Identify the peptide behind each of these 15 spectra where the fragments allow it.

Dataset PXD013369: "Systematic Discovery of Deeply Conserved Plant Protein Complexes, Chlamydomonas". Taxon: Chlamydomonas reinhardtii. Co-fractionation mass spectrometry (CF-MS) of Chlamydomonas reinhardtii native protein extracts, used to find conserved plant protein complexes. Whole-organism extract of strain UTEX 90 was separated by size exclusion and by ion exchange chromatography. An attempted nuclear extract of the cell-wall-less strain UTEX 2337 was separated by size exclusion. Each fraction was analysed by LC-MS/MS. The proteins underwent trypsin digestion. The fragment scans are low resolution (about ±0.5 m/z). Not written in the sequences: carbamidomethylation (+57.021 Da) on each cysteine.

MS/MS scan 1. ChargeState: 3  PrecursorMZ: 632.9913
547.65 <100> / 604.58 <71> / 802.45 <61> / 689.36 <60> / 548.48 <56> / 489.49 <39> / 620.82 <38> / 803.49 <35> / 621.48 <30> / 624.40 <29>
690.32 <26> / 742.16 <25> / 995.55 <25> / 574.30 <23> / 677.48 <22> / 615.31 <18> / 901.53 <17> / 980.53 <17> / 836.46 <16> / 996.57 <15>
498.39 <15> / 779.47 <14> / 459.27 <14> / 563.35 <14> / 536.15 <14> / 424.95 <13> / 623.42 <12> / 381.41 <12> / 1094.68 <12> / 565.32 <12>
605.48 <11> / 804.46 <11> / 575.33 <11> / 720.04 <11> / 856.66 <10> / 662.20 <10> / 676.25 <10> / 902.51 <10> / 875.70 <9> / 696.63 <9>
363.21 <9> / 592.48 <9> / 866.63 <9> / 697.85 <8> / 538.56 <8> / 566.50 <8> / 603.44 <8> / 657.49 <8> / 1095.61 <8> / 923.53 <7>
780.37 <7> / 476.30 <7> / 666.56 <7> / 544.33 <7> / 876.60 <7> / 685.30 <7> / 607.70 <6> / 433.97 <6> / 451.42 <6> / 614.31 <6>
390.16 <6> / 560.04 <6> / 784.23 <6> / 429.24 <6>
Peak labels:
390.16,b7++
433.97,b8++
451.42,y9++
459.27,y5+
489.49,b9-H2O++
498.39,b9++
547.65,b10++
565.32,b5+
574.30,y6+
575.33,y6+ 13C
604.58,b11++
657.49,y13-H2O++
662.20,b12++
689.36,y7+
690.32,y7+ 13C
779.47,b7+
780.37,b7+ 13C
802.45,y8+
866.63,b17-H2O++ or b8+
875.70,b17++
901.53,y9+
902.51,y9+ 13C
995.55,b9+
996.57,b9+ 13C
1094.68,b10+
1095.61,b10+ 13C
Leading candidate: HTNIVTLSEVIDDPAGSK picked at isotope +1, near certain, 99%

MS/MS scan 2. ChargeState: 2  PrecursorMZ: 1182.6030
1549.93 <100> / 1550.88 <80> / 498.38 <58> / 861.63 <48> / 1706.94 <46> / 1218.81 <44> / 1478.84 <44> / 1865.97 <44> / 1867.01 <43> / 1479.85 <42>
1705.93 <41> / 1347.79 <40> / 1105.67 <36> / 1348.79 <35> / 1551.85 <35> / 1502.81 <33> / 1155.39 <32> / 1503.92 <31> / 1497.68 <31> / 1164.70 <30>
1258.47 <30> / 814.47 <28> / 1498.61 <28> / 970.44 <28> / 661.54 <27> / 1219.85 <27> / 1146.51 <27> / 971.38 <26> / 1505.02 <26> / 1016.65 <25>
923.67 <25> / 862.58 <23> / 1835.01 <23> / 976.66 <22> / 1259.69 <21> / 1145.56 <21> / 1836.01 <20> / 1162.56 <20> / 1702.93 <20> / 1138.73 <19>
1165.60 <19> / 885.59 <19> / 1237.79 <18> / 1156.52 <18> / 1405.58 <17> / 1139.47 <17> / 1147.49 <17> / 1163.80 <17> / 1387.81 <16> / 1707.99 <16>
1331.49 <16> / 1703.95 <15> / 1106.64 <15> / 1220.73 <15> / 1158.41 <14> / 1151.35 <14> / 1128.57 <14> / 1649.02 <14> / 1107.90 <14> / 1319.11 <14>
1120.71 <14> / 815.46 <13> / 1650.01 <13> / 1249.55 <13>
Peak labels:
498.38,y4+
661.54,y5+
814.47,b8+
815.46,b8+ 13C
861.63,y7+
862.58,y7+ 13C
885.59,b9+
976.66,y8+
1016.65,b10+
1105.67,y9+
1106.64,y9+ 13C
1128.57,b11-NH3+
1138.73,y20++
1145.56,b11+
1218.81,y10+
1219.85,y10+ 13C
1347.79,y11+
1348.79,y11+ 13C
1387.81,b13+
1478.84,y12+
1479.85,y12+ 13C
1502.81,b14+
1503.92,b14+ 13C
1549.93,y13+
1550.88,y13+ 13C
1649.02,y14+
1650.01,y14+ 13C
1702.93,b16+
1703.95,b16+ 13C
1705.93,y15+
1706.94,y15+ 13C
1835.01,y16+
1836.01,y16+ 13C
1865.97,b17+
1867.01,b17+ 13C
Leading candidate: SKEALEGVAMELEDSLYPLLR picked at isotope +1, near certain, 99%

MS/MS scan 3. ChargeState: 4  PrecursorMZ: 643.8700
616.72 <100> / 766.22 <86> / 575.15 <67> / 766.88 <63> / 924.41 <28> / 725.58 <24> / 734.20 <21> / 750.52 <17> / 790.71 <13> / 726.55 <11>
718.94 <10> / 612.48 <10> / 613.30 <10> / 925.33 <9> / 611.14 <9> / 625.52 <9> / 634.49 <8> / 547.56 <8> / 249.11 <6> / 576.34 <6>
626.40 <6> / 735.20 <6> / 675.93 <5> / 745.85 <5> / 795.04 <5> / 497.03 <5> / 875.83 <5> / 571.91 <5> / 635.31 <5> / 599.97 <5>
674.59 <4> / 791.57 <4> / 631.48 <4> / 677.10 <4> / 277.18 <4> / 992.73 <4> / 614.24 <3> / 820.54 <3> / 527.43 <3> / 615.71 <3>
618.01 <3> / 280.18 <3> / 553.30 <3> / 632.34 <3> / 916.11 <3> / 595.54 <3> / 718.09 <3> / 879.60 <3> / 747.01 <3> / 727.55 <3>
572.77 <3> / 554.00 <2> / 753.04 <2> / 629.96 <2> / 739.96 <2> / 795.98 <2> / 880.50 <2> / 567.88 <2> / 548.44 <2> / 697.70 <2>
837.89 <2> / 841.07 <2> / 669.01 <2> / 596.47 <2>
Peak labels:
612.48,b5+
616.72,y17+++
674.59,b12++
725.58,b6+
726.55,b6+ 13C
734.20,y13++
739.96,b13++
766.88,b21+++
790.71,y14++
879.60,b8+
924.41,y17++
992.73,b9+
Leading candidate: KIQELLPGILNQMGPDSLVHLKK picked at isotope +1, very likely, 95%

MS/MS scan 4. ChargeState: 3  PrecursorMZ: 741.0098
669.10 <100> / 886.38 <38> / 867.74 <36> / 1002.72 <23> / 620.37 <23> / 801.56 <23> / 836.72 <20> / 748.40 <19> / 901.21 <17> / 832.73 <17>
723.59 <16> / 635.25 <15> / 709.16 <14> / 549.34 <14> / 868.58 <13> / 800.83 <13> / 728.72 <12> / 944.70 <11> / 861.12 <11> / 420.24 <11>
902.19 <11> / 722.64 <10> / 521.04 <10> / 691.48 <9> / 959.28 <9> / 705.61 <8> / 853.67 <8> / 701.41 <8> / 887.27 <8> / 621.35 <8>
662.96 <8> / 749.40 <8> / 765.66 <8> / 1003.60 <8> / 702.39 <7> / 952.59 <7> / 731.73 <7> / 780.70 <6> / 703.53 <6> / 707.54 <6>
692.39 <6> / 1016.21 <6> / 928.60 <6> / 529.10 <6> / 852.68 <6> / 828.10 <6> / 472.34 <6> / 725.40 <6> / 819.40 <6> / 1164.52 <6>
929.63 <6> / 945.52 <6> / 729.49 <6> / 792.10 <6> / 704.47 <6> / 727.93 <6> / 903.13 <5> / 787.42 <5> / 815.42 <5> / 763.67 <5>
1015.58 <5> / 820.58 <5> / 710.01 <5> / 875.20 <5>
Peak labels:
420.24,y4+
472.34,b3+
549.34,y5+
620.37,y6+
621.35,y6+ 13C
691.48,y7+
701.41,b12++
725.40,b6+
727.93,b13-H2O++
748.40,y8+
749.40,y8+ 13C
765.66,b14++
800.83,b15++
819.40,y9+
836.72,b16++
875.20,y18++
901.21,b17++
944.70,b18++
1164.52,y12+
Leading candidate: ERWPGVAFLDDDAGAAESSAR picked at isotope +1, near certain, 99%

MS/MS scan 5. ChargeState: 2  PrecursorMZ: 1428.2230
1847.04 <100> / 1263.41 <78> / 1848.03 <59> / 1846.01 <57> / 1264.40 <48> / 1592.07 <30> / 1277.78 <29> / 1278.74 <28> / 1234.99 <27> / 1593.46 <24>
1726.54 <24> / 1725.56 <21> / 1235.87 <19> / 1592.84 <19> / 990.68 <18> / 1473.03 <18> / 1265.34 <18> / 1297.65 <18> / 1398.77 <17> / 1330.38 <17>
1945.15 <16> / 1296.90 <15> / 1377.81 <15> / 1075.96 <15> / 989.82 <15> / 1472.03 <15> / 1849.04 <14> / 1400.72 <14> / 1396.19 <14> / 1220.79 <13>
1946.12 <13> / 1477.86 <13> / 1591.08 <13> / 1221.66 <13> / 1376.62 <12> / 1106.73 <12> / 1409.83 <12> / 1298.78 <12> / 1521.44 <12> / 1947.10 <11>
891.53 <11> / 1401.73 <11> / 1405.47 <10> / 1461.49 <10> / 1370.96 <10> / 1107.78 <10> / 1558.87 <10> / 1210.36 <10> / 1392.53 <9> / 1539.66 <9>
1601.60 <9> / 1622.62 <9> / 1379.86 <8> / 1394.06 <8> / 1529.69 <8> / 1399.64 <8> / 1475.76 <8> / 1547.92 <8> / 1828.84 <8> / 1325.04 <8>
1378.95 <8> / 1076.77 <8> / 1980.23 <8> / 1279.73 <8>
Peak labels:
891.53,b8-H2O+
990.68,b9-H2O+
1106.73,y9+
1107.78,y9+ 13C
1220.79,y10+
1221.66,y10+ 13C
1263.41,b12+
1264.40,b12+ 13C
1277.78,y11+
1278.74,y11+ 13C
1477.86,b14+
1558.87,b15-H2O+
1591.08,y14+
1828.84,y17-NH3+
1846.01,y17+
1945.15,y18+
1946.12,y18+ 13C
Leading candidate: TMVTVDYVVPASTLVGNPLTM(+15.99)WSTVR picked at isotope +2, very likely, 90%

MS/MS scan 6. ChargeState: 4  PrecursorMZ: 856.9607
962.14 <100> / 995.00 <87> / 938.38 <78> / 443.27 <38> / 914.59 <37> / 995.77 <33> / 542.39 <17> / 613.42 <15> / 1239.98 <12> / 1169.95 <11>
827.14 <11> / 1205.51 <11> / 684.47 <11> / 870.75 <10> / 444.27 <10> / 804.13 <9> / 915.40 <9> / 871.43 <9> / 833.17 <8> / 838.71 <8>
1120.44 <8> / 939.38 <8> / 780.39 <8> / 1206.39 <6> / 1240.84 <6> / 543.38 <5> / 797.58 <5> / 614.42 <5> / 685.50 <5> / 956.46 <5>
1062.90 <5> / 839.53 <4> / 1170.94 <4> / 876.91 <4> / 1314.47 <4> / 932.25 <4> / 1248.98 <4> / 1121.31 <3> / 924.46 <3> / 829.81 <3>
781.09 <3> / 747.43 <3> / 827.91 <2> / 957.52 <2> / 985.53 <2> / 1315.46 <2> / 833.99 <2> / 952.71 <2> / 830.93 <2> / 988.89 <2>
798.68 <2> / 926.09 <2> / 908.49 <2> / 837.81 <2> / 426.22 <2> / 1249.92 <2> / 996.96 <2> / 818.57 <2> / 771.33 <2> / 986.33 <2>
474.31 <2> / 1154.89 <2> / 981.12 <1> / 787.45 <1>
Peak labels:
443.27,y4+
444.27,y4+ 13C
542.39,y5+
543.38,y5+ 13C
613.42,y6+
614.42,y6+ 13C
684.47,y7+
685.50,y7+ 13C
797.58,y8+
798.68,y8+ 13C
804.13,b23+++
829.81,b16++
833.17,b24+++ or y16++
871.43,b17-H2O++ or b17-NH3++
914.59,b26+++
995.00,b29+++
1062.90,b20++
1120.44,b21++
1169.95,b22++
1205.51,b23++
1239.98,b24-H2O++
1248.98,b24++
1314.47,b25++
Leading candidate: DRPVLLPAPGVQLTSLTHVEDVASMLAAVPGNR picked at isotope +1, very likely, 90%

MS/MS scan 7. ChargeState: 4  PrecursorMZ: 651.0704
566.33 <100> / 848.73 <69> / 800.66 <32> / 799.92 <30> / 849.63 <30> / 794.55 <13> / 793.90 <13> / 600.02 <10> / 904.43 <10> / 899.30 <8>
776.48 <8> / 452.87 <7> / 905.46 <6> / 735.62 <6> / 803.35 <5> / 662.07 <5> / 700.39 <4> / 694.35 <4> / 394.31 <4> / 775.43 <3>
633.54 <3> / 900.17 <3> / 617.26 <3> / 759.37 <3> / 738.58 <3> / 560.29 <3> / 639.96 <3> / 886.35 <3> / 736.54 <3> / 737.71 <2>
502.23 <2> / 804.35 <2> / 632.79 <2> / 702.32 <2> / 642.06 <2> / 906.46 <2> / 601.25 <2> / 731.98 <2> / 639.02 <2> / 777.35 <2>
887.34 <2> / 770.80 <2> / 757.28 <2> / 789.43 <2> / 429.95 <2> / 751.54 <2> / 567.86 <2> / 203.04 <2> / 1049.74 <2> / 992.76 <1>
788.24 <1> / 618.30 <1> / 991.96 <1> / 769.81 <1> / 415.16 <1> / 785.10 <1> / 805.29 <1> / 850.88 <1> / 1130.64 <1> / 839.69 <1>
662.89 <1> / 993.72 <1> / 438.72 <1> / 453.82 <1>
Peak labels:
502.23,b5+
566.33,y15+++
600.02,y16+++
617.26,b6+
618.30,b6+ 13C
633.54,y11++
735.62,y13++
793.90,y21-H2O+++
799.92,y14++ or y21+++
803.35,b7+
804.35,b7+ 13C
848.73,y15++
886.35,b8-H2O+
887.34,b8-H2O+ 13C
899.30,y16++
904.43,b8+
905.46,b8+ 13C
Leading candidate: AMADLDWTPEFGLVDGLKDSYKK picked at isotope +2, near certain, 99%

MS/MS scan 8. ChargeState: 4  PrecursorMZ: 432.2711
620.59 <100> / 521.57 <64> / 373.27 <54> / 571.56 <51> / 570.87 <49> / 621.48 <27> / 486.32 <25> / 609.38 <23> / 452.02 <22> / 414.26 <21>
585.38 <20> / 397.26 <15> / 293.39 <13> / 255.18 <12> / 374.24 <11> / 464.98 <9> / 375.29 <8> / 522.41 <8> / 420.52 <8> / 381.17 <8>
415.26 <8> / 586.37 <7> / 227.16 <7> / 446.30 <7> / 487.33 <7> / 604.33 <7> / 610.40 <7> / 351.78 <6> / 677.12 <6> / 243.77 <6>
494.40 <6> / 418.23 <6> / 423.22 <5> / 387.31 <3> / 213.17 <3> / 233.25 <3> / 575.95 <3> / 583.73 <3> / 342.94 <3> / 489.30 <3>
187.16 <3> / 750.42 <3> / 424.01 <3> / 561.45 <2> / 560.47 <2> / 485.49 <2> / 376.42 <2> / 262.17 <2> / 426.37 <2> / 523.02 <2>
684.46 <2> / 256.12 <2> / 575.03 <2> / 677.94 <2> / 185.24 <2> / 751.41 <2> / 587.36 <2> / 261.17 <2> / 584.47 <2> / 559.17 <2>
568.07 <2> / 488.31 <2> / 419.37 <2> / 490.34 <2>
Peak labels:
293.39,y5++
373.27,y3+
374.24,y3+ 13C
414.26,b11+++
420.52,b3+
452.02,b12+++
464.98,b8++
486.32,y4+
487.33,y4+ 13C
521.57,b9++ or y14+++
570.87,b10++
585.38,y5+
586.37,y5+ 13C
620.59,b11++
677.12,b12++
Leading candidate: YKKPAQLVLVVLPEK picked at isotope +1, near certain, 99%

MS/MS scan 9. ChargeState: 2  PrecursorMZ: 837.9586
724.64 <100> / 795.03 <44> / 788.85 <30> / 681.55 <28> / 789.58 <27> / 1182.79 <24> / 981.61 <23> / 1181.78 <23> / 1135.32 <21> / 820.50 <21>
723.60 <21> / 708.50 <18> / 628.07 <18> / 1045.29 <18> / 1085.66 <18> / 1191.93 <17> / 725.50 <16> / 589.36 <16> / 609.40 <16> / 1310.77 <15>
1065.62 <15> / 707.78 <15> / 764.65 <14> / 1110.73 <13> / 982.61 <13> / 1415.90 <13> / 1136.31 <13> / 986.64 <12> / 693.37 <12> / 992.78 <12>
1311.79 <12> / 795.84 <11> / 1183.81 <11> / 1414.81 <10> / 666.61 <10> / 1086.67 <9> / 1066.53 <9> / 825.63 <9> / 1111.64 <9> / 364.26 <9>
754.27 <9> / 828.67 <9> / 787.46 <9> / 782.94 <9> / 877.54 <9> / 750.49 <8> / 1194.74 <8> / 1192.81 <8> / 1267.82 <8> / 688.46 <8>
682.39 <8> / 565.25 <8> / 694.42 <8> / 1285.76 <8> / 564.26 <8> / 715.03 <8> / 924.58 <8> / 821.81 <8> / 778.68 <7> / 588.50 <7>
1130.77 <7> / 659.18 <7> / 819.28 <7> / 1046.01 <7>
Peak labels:
364.26,b3+
564.26,b5+
589.36,y5+
688.46,y6+
693.37,b6+
724.64,y13++
750.49,b7+
764.65,b14++
787.46,y7+
828.67,precursor-H2O++
924.58,y8+
981.61,y9+
982.61,y9+ 13C
986.64,b9+
1085.66,b10+
1086.67,b10+ 13C
1110.73,y10+
1111.64,y10+ 13C
1181.78,y11+
1267.82,b12-H2O+
1285.76,b12+
1310.77,y12+
1311.79,y12+ 13C
1414.81,b13+
Leading candidate: LLHEAEGHVVTVELK picked at isotope +1, near certain, 99%

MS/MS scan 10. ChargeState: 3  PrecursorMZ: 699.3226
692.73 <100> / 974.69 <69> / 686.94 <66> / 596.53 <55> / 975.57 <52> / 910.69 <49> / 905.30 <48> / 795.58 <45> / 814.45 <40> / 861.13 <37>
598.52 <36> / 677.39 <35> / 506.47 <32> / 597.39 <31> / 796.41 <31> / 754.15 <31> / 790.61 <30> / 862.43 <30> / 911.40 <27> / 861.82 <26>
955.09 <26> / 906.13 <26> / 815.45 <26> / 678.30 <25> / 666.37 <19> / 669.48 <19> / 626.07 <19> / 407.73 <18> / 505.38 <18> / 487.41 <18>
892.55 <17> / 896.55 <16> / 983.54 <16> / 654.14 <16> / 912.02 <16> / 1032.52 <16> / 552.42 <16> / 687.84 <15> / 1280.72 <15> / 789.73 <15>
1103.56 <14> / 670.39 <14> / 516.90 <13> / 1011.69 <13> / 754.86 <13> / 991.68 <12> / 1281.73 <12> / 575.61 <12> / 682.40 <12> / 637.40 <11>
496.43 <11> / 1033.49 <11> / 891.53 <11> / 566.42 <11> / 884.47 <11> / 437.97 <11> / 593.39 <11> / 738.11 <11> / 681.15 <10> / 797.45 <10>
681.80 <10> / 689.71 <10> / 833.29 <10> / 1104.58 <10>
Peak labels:
407.73,y7++
496.43,b8++
505.38,y4+
516.90,y9++
552.42,y10++
566.42,b10-H2O++
575.61,b10++
677.39,y6+
692.73,precursor-H2O+++
738.11,b13++
795.58,b14++
814.45,y7+
815.45,y7+ 13C
861.13,b15++
892.55,b7+
910.69,b16++
974.69,b17++
1032.52,y9+
1033.49,y9+ 13C
1103.56,y10+
1104.58,y10+ 13C
1280.72,b11+
1281.73,b11+ 13C
Leading candidate: MRQNNFTVASMHGDMVQK picked at isotope +2, near certain, 98%

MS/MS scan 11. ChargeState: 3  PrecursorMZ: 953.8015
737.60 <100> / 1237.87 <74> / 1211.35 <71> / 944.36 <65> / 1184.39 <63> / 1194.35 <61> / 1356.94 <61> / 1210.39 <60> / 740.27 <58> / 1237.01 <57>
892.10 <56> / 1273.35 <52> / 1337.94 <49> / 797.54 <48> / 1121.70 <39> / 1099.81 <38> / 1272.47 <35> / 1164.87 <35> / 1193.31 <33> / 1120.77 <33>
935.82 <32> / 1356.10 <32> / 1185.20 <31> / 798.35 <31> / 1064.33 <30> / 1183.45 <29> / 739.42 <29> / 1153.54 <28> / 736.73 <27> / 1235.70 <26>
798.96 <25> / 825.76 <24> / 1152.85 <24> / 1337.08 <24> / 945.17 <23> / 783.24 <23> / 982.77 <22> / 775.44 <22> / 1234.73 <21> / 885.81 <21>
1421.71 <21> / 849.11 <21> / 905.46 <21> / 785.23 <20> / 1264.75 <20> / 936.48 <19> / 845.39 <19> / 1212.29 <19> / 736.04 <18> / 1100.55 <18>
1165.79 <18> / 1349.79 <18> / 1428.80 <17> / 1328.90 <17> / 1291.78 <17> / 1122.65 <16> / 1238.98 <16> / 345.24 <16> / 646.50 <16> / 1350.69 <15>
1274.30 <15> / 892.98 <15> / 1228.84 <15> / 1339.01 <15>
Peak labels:
825.76,y14++
1152.85,b22++
1164.87,y20++
1193.31,y21++
1210.39,b23++
1237.01,y22++
1272.47,y23++
1291.78,b24++
1337.08,y24++
1356.10,b25++
Leading candidate: ALEASGMAYTIVRPGGMERPTDDYKK picked at isotope +3, very likely, 85%

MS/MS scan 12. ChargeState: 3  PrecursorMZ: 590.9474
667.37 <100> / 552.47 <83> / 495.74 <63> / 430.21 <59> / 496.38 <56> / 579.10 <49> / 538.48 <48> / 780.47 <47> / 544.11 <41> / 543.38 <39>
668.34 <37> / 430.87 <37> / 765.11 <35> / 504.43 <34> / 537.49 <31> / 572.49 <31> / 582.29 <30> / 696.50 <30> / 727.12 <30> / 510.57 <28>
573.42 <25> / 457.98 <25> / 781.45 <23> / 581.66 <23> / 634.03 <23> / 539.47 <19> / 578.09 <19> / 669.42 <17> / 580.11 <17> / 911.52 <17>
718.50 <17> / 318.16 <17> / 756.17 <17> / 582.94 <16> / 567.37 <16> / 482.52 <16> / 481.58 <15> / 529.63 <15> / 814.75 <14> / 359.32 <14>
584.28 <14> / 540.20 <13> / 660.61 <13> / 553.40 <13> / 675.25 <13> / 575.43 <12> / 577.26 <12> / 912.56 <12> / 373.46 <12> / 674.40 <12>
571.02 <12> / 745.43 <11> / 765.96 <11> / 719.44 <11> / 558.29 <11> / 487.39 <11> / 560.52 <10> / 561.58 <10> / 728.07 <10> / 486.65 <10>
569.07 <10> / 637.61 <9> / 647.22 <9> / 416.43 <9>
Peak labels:
318.16,y3+
373.46,b7++
430.21,b8++
495.74,b9++
504.43,y5+
543.38,y14+++ or b10-H2O++
552.47,b10++
634.03,b11++
667.37,y6+
668.34,y6+ 13C
696.50,y12++
727.12,b13++
745.43,b7+
765.11,y13++
780.47,y7+
781.45,y7+ 13C
814.75,y14++
911.52,y8+
912.56,y8+ 13C
Leading candidate: AAVHTQHNMLYADNGK picked at isotope +1, near certain, 99%

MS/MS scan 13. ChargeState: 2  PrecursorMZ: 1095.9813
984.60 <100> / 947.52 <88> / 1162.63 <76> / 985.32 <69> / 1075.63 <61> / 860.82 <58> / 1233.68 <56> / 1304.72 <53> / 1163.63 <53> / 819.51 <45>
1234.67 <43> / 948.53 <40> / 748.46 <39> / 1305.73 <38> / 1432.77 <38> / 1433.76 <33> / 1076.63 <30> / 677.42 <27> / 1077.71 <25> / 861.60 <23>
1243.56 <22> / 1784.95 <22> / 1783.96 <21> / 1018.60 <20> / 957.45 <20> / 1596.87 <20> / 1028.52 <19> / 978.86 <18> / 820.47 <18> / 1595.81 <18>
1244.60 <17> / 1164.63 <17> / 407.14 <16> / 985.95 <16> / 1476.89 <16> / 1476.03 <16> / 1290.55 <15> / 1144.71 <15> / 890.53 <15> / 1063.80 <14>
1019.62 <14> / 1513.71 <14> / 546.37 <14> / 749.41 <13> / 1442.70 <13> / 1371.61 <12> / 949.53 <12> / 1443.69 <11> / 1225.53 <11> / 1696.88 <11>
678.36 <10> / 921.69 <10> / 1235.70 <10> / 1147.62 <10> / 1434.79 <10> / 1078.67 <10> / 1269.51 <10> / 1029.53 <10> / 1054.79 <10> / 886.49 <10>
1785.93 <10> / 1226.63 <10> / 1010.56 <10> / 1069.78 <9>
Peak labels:
407.14,b3+
546.37,y4+
677.42,y5+
678.36,y5+ 13C
748.46,y6+
749.41,y6+ 13C
819.51,y7+
820.47,y7+ 13C
886.49,b7+
890.53,y8+
947.52,y9+
948.53,y9+ 13C
957.45,b8+
1010.56,b9-H2O+
1018.60,y10+
1019.62,y10+ 13C
1028.52,b9+
1029.53,b9+ 13C
1075.63,y11+
1076.63,y11+ 13C
1162.63,y12+
1163.63,y12+ 13C
1225.53,b12-H2O+
1226.63,b12-H2O+ 13C
1233.68,y13+
1234.67,y13+ 13C
1243.56,b12+
1244.60,b12+ 13C
1304.72,y14+
1305.73,y14+ 13C
1371.61,b14+
1432.77,y15+
1433.76,y15+ 13C
1442.70,b15+
1443.69,b15+ 13C
1513.71,b16+
1595.81,y16+
1596.87,y16+ 13C
1696.88,y17+
1783.96,y18+
1784.95,y18+ 13C
Leading candidate: M(+15.99)CVSTYQAASGAGAAAMEELR picked at isotope +1, near certain, 99%

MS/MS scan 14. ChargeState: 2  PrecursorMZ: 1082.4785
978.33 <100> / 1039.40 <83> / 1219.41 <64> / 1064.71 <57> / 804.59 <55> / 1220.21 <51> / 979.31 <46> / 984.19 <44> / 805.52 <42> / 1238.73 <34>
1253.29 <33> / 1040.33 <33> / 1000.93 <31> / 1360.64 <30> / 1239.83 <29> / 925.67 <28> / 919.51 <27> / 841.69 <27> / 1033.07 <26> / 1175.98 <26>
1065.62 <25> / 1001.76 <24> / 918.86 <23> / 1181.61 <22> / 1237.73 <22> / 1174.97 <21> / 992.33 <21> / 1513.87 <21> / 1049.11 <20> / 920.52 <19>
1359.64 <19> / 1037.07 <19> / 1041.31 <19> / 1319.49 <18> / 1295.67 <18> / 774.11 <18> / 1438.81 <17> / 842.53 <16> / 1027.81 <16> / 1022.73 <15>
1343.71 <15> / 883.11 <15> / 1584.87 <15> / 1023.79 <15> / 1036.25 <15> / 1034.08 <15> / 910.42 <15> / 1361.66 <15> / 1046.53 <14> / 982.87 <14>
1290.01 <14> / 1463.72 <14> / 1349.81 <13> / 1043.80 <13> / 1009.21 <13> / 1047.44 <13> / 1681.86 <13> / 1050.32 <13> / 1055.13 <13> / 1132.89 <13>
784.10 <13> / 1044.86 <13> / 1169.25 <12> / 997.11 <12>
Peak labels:
804.59,y8+
919.51,y9+
920.52,y9+ 13C
1181.61,y11+
1238.73,y12+
1239.83,y12+ 13C
1360.64,b12+
1361.66,b12+ 13C
1513.87,y14+
1584.87,y15+
Leading candidate: CGTNFAFQGN(+0.98)M(+15.99)DPGVLFGSK, long shot, 15% / CGTNFAFQGNM(+15.99)DPGVLFGSK picked at isotope +1, long shot, 10%

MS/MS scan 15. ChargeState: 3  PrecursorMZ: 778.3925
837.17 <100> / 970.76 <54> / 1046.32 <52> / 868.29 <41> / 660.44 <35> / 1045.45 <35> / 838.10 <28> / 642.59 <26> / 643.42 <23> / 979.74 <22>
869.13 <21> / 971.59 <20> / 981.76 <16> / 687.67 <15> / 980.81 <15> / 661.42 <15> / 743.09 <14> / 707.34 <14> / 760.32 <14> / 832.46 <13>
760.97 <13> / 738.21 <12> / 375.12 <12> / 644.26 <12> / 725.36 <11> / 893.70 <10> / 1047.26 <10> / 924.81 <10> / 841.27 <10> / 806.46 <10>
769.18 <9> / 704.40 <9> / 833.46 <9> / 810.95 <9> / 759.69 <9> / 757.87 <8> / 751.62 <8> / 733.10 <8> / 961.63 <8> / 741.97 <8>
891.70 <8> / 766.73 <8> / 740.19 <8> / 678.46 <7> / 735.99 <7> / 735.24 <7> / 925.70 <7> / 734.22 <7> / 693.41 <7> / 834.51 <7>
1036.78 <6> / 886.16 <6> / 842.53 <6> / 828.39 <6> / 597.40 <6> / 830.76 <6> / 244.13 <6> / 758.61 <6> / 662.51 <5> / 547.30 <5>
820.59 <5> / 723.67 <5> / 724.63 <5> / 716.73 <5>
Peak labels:
244.13,y2+
375.12,y3+
547.30,b5+
660.44,b6+
661.42,b6+ 13C
704.40,y6+
741.97,b14-H2O++
832.46,y8+
833.46,y8+ 13C
837.17,y16++
893.70,y17++
961.63,y9+
970.76,b19-H2O++
979.74,b19++
1045.45,b20++
Leading candidate: VGNYLIPVESGEIEGAETVMPK picked at isotope +1, very likely, 90%